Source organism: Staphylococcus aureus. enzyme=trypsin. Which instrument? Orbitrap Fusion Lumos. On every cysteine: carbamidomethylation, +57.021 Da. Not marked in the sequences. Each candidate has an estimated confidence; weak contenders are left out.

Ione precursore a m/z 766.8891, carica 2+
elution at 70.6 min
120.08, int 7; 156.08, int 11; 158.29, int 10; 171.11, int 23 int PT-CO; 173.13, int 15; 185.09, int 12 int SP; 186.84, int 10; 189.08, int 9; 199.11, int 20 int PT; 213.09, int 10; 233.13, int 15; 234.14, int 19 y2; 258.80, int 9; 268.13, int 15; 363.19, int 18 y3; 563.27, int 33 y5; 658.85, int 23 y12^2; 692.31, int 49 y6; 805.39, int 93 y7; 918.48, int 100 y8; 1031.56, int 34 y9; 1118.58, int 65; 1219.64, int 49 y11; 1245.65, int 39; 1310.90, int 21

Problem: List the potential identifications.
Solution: ESPTSILIEAEESK [0.99]